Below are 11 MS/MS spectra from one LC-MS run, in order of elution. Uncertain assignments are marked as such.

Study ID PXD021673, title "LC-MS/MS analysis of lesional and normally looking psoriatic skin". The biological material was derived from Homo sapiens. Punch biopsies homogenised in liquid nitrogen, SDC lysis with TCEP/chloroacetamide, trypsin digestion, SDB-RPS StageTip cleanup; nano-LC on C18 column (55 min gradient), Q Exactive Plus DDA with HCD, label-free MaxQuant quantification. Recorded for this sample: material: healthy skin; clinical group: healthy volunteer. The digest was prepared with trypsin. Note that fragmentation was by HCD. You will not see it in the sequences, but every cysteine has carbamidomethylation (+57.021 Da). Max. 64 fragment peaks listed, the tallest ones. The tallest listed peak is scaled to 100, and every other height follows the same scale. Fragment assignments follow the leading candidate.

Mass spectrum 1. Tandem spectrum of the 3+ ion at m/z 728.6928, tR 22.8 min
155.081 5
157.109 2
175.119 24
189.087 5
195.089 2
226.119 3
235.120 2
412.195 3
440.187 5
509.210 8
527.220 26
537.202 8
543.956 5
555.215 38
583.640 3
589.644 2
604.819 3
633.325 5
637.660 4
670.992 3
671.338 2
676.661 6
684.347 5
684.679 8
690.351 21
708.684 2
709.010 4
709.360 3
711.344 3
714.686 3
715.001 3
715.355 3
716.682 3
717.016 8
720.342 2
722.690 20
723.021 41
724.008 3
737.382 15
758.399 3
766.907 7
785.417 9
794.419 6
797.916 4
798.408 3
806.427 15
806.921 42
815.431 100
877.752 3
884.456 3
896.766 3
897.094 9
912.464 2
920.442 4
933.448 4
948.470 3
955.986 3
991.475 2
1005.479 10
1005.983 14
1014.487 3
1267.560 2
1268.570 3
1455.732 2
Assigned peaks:
175.119 y1+ +R
604.819 y11++
633.325 y12++ +G
766.907 y15++ +GPI
815.431 y16++ +P
955.986 y19++ +SGH
637.660 y19+++
690.351 y21+++ +GT
555.215 b6+
1005.479 b21++
157.109 y1-H2O+
806.427 y16-H2O++
806.921 y16-NH3++
537.202 b6-H2O+
527.220 a6+
722.690 parent-H2O+++
723.021 parent-NH3+++
155.081 internal-PG
189.087 internal-TS
195.089 internal-GH
235.120 internal-HP
1005.983 b21++ isotope
Possible peptides:
1) DGTSGHPGPIGPP[Oxidation]GPRGNRGER: 0.35
Neutral mass: 2183.057 Da

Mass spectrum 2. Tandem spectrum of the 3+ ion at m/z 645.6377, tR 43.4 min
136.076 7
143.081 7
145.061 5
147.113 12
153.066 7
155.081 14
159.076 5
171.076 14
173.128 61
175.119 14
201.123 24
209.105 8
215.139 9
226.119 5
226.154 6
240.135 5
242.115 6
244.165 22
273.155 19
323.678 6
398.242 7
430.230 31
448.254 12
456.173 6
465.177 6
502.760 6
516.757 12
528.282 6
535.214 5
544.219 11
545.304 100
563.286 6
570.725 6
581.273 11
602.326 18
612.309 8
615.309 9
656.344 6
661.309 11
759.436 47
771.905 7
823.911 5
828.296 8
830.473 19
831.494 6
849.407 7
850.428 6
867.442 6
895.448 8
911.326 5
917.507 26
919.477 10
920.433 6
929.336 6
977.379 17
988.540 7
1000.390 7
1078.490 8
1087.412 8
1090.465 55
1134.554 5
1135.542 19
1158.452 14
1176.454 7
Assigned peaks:
175.119 y1+ +R
448.254 y4+ +SVS
545.304 y5+ +P
273.155 y5++
323.678 y6++ +T
759.436 y7+ +I
830.473 y8+ +A
917.507 y9+ +S
988.540 y10+ +A
145.061 b2+ +SG
528.282 y5-NH3+
661.309 b7-H3PO4+
828.296 b8-H2O+
465.177 b9-H2O++
1000.390 b10-H2O+
1087.412 b11-H2O+
544.219 b11-H2O++
1078.490 b12-H3PO4+
1158.452 b12-H2O+
159.076 internal-AS
215.139 internal-IT
Possible peptides:
1) SGGSRS[Phospho]FSTASAITPSVSR: 0.40
2) SGGS[Phospho]RSFSTASAITPSVSR: 0.30
3) SGGSRSFS[Phospho]TASAITPSVSR: 0.15
4) S[Phospho]GGSRSFSTASAITPSVSR: 0.05
Neutral mass: 1933.891 Da

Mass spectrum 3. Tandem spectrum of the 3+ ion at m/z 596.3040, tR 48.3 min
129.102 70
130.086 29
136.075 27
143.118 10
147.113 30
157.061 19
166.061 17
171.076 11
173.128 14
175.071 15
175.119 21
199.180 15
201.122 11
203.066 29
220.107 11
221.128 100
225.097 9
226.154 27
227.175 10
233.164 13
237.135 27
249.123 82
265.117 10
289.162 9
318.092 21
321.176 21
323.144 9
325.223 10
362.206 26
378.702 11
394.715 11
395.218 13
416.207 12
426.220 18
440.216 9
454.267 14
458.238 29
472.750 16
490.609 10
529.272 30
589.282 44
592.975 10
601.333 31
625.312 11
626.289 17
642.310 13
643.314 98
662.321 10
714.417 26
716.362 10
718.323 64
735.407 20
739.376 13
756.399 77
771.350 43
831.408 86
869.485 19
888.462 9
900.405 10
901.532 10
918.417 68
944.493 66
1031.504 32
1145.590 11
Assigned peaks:
147.113 y1+ +K
321.176 y3+ +SS
458.238 y4+ +H
529.272 y5+ +A
643.314 y6+ +N
756.399 y7+ +L
378.702 y7++
869.485 y8+ +L
1145.590 y10+ +EF
735.407 y13++ +PKV
490.609 y13+++
203.066 b2+ +SD
318.092 b3+ +D
642.310 b6+ +PKV
771.350 b7+ +E
918.417 b8+ +F
1031.504 b9+ +L
129.102 y1-H2O+
130.086 y1-NH3+
626.289 y6-NH3+
739.376 y7-NH3+
900.405 b8-H2O+
175.071 a2+
323.144 internal-NAH
325.223 internal-PKV
454.267 internal-PKVE
601.333 internal-PKVEF
714.417 internal-PKVEFL
Possible peptides:
1) SDDPKVEFLLNAHSSK: 0.99
Calculated monoisotopic mass: 1785.8897 Da; Cleavages seen: 11 of 15; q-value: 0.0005; Neutral mass: 1785.890 Da

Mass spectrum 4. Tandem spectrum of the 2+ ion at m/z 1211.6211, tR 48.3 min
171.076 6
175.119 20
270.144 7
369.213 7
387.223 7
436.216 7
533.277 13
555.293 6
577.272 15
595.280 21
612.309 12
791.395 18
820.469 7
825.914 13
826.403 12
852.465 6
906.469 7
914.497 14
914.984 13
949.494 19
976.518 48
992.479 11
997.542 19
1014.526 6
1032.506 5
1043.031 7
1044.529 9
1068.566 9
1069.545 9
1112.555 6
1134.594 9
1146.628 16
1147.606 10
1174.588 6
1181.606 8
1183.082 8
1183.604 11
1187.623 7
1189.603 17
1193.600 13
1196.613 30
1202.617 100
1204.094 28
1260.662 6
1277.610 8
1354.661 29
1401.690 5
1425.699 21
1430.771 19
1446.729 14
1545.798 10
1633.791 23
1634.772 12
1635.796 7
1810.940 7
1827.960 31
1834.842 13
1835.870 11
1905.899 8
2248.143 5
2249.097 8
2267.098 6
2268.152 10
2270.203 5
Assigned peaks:
175.119 y1+ +R
555.293 y5+
612.309 y6+ +G
976.518 y10+
1146.628 y12+ +GL
1260.662 y13+ +N
1430.771 y15+ +GL
1545.798 y16+ +D
1827.960 y19+ +PGK
914.497 y19++
2268.152 y25+
1134.594 y25++
595.280 b8+
992.479 b12+
1446.729 b17+
1810.940 b21+
2248.143 b26+
1174.588 y26-NH3++
577.272 b8-H2O+
1202.617 parent-H2O++
171.076 internal-GP[Oxidation]
Possible peptides:
1) GPPGSAGAPGKDGLNGLPGPIGP[Oxidation]P[Oxidation]GPR: 0.20
2) GPPGSAGAPGKDGLNGLPGPIGPP[Oxidation]GP[Oxidation]R: 0.20
Neutral mass: 2421.228 Da

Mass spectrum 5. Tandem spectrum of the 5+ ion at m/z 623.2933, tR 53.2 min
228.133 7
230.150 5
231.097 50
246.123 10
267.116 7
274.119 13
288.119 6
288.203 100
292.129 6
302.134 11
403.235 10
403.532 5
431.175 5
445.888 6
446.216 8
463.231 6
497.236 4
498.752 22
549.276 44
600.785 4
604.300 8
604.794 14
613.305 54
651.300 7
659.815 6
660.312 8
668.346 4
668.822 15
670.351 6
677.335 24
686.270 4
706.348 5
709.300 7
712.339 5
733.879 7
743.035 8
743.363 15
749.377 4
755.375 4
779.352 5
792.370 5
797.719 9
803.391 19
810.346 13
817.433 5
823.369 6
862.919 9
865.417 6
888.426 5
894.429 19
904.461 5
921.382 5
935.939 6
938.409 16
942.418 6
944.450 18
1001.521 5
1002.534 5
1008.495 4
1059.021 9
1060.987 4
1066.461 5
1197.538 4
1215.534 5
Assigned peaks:
288.203 y2+ +LR
712.339 y6+
463.231 y8++ +GR
498.752 y9++ +A
549.276 y10++ +T
613.305 y11++ +Q
677.335 y12++ +Q
733.879 y13++ +L
862.919 y15++ +EE
944.450 y16++ +Y
1008.495 y17++ +K
1059.021 y18++ +T
706.348 y18+++
803.391 y20+++ +YQ
894.429 y22+++ +SW
231.097 b2+ +TE
302.134 b3+ +A
431.175 b4+ +E
604.300 y11-H2O++
604.794 y11-NH3++
668.822 y12-NH3++
935.939 y16-NH3++
230.150 internal-TK
246.123 internal-SW-CO
274.119 internal-SW
288.119 internal-AES
292.129 internal-YQ
Possible peptides:
1) TEAESWYQTKYEELQQTAGRHGDDLR via the M+1 peak: 0.95
Calculated monoisotopic mass: 3110.4330 Da; Cleavages seen: 16 of 25; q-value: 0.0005; Neutral mass: 3111.430 Da (M+1 peak)

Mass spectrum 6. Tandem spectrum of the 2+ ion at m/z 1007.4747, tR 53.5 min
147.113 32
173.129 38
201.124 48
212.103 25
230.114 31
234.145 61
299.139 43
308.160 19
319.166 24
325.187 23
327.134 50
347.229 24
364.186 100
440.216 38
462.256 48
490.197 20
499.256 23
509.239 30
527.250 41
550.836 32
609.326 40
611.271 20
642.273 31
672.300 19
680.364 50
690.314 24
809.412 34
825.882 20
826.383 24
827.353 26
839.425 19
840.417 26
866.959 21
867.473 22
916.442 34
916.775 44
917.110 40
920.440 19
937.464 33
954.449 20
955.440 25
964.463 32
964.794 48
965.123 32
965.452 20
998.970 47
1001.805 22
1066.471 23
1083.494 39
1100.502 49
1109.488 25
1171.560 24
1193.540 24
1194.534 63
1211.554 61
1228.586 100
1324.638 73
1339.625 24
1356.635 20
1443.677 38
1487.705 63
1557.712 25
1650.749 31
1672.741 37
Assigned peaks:
147.113 y1+ +K
611.271 y5+
840.417 y7+ +TK
955.440 y8+ +D
1083.494 y9+ +Q
1211.554 y10+ +Q
1324.638 y11+ +I
1487.705 y12+ +Y
1650.749 y13+ +Y
825.882 y13++
201.124 b2+ +SL
364.186 b3+ +Y
527.250 b4+ +Y
690.314 b5+ +Y
1066.471 y9-NH3+
1193.540 y10-H2O+
1194.534 y10-NH3+
509.239 b4-H2O+
672.300 b5-H2O+
1443.677 b12-NH3+
1557.712 b13-H2O+
173.129 a2+
499.256 a4+
998.970 parent-NH3++
299.139 internal-YY-CO
327.134 internal-YY
440.216 internal-LYY
490.197 internal-YYY
826.383 y13++ isotope
Possible peptides:
1) SLYYYIQQDTKGDYQ[Deamidated]K: 0.95
Calculated monoisotopic mass: 2012.9367 Da; Cleavages seen: 10 of 15; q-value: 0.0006; Neutral mass: 2012.935 Da

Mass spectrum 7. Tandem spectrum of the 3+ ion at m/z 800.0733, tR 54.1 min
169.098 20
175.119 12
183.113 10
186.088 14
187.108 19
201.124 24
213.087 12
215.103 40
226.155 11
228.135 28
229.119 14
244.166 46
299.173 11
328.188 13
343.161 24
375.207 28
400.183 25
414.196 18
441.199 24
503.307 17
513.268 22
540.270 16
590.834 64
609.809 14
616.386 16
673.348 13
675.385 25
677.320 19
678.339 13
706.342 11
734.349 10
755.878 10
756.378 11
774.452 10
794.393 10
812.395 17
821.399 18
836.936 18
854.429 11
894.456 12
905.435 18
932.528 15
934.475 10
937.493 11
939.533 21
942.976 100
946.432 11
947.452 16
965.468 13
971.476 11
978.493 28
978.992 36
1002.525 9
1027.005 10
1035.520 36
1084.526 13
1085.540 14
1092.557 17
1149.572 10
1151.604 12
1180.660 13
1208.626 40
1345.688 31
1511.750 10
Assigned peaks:
244.166 y2+ +PK
375.207 y3+ +M
503.307 y4+ +K
616.386 y5+ +L
939.533 y7+ +WH
1151.604 y9+ +PD
1208.626 y10+ +G
1345.688 y11+ +H
673.348 y11++
836.936 y14++ +VEV
894.456 y15++ +D
942.976 y16++ +P
978.493 y17++ +A
1035.520 y18++ +N
1149.572 y20++ +DI
215.103 b2+ +VD
328.188 b3+ +I
513.268 b5+ +NA
226.155 y2-H2O+
1027.005 y18-NH3++
187.108 a2+
169.098 internal-AP
186.088 internal-NA
201.124 internal-DI-CO
213.087 internal-PD
228.135 internal-IN
229.119 internal-DI
299.173 internal-INA
343.161 internal-DIN
414.196 internal-DINA
441.199 internal-PDVE
540.270 internal-PDVEV
978.992 y17++ isotope
Possible peptides:
1) VDINAPDVEVHGPDWHLKMPK via the M+1 peak: 0.99
Calculated monoisotopic mass: 2396.1947 Da; Cleavages seen: 15 of 20; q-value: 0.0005; Neutral mass: 2397.198 Da (M+1 peak)

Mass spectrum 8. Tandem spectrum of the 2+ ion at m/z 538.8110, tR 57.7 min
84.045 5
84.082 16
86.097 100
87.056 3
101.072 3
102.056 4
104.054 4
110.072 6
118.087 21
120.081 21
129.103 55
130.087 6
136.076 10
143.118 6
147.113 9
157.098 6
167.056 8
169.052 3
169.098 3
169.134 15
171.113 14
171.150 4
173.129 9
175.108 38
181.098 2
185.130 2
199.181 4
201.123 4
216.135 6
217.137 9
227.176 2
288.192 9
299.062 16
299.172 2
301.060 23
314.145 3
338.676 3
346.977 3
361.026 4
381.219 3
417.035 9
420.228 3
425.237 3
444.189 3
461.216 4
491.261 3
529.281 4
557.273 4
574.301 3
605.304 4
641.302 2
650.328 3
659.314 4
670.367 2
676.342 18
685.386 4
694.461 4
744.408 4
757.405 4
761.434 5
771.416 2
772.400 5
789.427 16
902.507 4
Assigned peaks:
118.087 y1+ +V
175.108 y2+ +G
288.192 y3+ +L
216.135 b2+ +SK
420.228 b4+ +FG
491.261 b5+ +A
605.304 b6+ +N
676.342 b7+ +A
338.676 b7++
789.427 b8+ +I
902.507 b9+ +L
157.098 y2-H2O+
659.314 b7-NH3+
771.416 b8-H2O+
772.400 b8-NH3+
761.434 a8+
143.118 internal-LG-CO
171.113 internal-LG
185.130 internal-AI
199.181 internal-IL-CO
227.176 internal-IL
299.172 internal-NAI
314.145 internal-GANA
84.082 imm. K-NH3
86.097 imm. L/I
87.056 imm. N
120.081 imm. F
Possible peptides:
1) SKFGANAILGV: 0.99
Calculated monoisotopic mass: 1075.6026 Da; Cleavages seen: 8 of 10; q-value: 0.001; Neutral mass: 1075.607 Da

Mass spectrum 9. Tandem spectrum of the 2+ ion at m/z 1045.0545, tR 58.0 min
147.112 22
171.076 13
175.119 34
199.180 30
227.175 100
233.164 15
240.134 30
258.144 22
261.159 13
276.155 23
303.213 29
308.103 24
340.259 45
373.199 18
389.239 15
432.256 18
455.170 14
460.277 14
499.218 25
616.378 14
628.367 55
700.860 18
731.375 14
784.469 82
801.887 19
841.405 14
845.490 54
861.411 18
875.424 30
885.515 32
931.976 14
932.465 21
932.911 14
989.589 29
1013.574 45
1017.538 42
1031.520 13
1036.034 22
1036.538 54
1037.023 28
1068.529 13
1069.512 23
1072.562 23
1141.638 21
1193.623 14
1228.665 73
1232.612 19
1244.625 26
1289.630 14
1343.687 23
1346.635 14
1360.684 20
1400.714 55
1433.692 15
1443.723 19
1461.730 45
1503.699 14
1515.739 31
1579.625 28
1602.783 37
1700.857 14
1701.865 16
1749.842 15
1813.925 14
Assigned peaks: none
Possible peptides: no peptide assigned
Neutral mass: 2088.094 Da

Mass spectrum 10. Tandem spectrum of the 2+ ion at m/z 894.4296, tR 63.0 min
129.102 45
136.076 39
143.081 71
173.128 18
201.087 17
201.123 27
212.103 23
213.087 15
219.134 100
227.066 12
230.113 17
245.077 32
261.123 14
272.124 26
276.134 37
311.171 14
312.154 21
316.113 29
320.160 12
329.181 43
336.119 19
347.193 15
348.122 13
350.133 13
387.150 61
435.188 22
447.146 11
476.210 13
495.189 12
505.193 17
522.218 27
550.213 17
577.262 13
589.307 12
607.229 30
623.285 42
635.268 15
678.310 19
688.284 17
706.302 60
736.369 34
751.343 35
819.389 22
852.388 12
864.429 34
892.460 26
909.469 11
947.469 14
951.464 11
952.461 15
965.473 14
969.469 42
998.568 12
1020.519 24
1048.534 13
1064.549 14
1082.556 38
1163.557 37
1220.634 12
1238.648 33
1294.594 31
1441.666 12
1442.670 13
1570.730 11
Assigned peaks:
219.134 y2+ +TV
347.193 y3+ +Q
969.469 y8+
1082.556 y9+ +I
1238.648 y11+ +GV
143.081 b2+ +AA
272.124 b3+ +E
387.150 b4+ +D
550.213 b5+ +Y
607.229 b6+ +G
706.302 b7+ +V
819.389 b8+ +I
1048.534 b10+ +KT
1163.557 b11+ +D
1294.594 b12+ +M
1441.666 b13+ +F
201.123 y2-H2O+
329.181 y3-H2O+
951.464 y8-H2O+
1064.549 y9-H2O+
1220.634 y11-H2O+
522.218 a5+
678.310 a7+
201.087 internal-AE
212.103 internal-QT-H2O
227.066 internal-ED-H2O
230.113 internal-QT
245.077 internal-ED
276.134 internal-FQ
316.113 internal-AED
320.160 internal-YGV
336.119 internal-DYG
348.122 internal-TDM
435.188 internal-DYGV
495.189 internal-TDMF
136.076 imm. Y
1442.670 b13+ isotope
Possible peptides:
1) AAEDYGVIKTDMFQTV: 0.99
Calculated monoisotopic mass: 1786.8448 Da; Cleavages seen: 12 of 15; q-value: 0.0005; Neutral mass: 1786.845 Da

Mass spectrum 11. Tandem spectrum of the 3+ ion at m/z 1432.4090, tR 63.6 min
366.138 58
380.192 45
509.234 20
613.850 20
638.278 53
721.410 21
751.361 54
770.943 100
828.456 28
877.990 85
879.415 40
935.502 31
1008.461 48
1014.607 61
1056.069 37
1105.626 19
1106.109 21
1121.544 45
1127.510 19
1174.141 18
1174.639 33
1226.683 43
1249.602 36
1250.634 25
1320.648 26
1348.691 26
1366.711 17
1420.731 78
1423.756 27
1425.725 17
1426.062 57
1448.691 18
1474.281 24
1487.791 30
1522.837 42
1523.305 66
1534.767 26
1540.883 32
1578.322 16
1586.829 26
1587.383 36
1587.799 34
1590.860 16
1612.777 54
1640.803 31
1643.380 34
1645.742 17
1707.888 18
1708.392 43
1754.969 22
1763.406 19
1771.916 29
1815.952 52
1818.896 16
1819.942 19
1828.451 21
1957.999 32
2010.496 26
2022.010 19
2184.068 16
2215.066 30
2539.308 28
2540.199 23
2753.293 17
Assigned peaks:
1014.607 y9+
1226.683 y11+ +PD
613.850 y11++
721.410 y13++ +SK
1540.883 y14+ +V
770.943 y14++
828.456 y15++ +D
1754.969 y16+ +V
877.990 y16++
935.502 y17++ +D
1056.069 y19++ +QI
1105.626 y20++ +V
1174.141 y21++ +H
1366.711 y24++ +QEQ
1522.837 y27++ +AQI
1586.829 y28++ +Q
1643.380 y29++ +L
1707.888 y30++ +E
1771.916 y31++ +Q
1828.451 y32++ +I
2022.010 y35++ +EEE
380.192 b3+ +LHE
509.234 b4+ +E
638.278 b5+ +E
751.361 b6+ +I
879.415 b7+ +Q
1008.461 b8+ +E
1121.544 b9+ +L
1249.602 b10+ +Q
1320.648 b11+ +A
1448.691 b12+ +Q
1818.896 b15+ +IQE
2753.293 b23+
2010.496 b35++
1578.322 y28-NH3++
1763.406 y31-NH3++
1819.942 y32-NH3++
1425.725 parent-H2O+++
1426.062 parent-NH3+++
1174.639 y21++ isotope
1708.392 y30++ isotope
Possible peptides:
1) LHEEEIQELQAQIQEQHVQIDVDVSKPDLTAALRDVR via the M+2 peak: 0.90
Calculated monoisotopic mass: 4292.2037 Da; Cleavages seen: 24 of 36; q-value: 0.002; Neutral mass: 4294.205 Da (M+2 peak)